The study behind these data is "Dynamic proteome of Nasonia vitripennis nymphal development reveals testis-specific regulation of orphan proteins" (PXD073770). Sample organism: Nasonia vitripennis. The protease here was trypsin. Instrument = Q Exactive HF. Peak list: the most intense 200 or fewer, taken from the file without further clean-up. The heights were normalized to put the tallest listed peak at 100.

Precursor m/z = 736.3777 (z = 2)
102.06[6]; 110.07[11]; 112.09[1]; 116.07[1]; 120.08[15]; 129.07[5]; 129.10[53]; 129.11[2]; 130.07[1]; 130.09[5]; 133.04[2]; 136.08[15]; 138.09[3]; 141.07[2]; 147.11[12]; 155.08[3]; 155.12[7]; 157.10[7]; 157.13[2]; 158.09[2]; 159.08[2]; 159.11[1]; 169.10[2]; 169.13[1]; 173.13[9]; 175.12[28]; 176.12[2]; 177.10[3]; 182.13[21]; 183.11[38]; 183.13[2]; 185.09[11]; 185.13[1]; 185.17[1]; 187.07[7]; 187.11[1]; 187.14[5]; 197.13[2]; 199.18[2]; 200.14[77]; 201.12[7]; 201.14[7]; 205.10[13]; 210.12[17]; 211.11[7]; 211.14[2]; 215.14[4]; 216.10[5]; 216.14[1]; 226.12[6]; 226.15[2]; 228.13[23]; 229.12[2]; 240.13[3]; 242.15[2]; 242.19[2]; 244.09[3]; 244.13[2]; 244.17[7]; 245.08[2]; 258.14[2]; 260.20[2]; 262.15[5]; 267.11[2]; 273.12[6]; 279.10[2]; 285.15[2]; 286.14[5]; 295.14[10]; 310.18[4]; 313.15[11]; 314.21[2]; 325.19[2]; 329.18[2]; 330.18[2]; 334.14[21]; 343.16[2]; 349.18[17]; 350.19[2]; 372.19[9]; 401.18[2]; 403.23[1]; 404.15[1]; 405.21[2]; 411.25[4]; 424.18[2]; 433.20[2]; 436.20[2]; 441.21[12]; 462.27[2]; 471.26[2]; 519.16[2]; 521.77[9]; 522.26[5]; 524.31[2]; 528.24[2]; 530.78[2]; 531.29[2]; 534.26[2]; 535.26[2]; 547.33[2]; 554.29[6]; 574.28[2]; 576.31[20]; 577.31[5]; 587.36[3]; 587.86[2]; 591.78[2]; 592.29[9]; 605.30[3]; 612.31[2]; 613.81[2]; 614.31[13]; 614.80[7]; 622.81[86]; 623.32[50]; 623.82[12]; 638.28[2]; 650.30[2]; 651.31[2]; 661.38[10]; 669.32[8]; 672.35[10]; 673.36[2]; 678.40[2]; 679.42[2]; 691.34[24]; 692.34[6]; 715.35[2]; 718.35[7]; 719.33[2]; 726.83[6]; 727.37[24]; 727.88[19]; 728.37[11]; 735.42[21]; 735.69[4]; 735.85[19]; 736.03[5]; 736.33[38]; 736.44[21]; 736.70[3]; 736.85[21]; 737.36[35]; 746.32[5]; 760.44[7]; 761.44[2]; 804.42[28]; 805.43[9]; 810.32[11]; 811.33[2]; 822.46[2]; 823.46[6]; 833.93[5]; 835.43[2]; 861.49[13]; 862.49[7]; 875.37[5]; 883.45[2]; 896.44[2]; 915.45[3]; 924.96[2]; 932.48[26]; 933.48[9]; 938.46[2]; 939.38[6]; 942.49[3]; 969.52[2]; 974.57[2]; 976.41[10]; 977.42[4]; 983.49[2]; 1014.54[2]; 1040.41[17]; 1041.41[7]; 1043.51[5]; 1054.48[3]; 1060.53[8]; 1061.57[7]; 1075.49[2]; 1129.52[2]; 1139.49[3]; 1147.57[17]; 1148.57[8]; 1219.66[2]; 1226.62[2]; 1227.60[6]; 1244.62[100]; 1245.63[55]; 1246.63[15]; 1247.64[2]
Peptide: QVPSQQLDNISSR - 99%
Mods: none
Molecular formula: C60H102N20O23
Calculated mass: 1470.7427 Da
Mass error: -1.2 ppm
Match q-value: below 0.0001
Precursor neutral mass: 1470.741 Da
Order not fixed by the main ion series: none
What each peak is:
| m/z | ion |
|---|---|
| 112.09 | R-NH3 immonium |
| 129.11 | R immonium |
| 157.10 | int. PS-CO |
| 158.09 | y1-NH3 |
| 169.13 | int. VP-CO |
| 173.13 | int. IS-CO |
| 175.12 | y1 |
| 176.12 | y1 isotope |
| 183.11 | int. IS-H2O |
| 185.09 | int. PS |
| 197.13 | int. VP |
| 200.14 | a2 |
| 201.12 | int. IS |
| 201.14 | a2 isotope |
| 210.12 | b2-H2O |
| 211.11 | b2-NH3 |
| 216.10 | int. SQ |
| 228.13 | b2 |
| 229.12 | int. LD |
| 242.15 | int. QL |
| 262.15 | y2 |
| 295.14 | int. PSQ-H2O |
| 313.15 | int. PSQ |
| 325.19 | b3 |
| 343.16 | int. LDN |
| 349.18 | y3 |
| 350.19 | y3 isotope |
| 441.21 | int. PSQQ |
| 462.27 | y4 |
| 521.77 | y9-H2O 2+ |
| 522.26 | b5-H2O |
| 530.78 | y9 2+ |
| 554.29 | int. PSQQL |
| 576.31 | y5 |
| 613.81 | y11-H2O 2+ |
| 622.81 | y11 2+ |
| 623.32 | y11 2+ isotope |
| 623.82 | y11 2+ 2nd isotope |
| 669.32 | int. PSQQLD |
| 672.35 | y12 2+ |
| 691.34 | y6 |
| 692.34 | y6 isotope |
| 727.37 | parent-H2O 2+ |
| 727.88 | parent-H2O 2+ isotope |
| 804.42 | y7 |
| 805.43 | y7 isotope |
| 896.44 | b8 |
| 915.45 | y8-NH3 |
| 932.48 | y8 |
| 933.48 | y8 isotope |
| 1043.51 | y9-NH3 |
| 1060.53 | y9 |
| 1147.57 | y10 |
| 1148.57 | y10 isotope |
| 1226.62 | y11-H2O |
| 1227.60 | y11-NH3 |
| 1244.62 | y11 |
| 1245.63 | y11 isotope |
| 1246.63 | y11 2nd isotope |
| 1247.64 | y11 3rd isotope |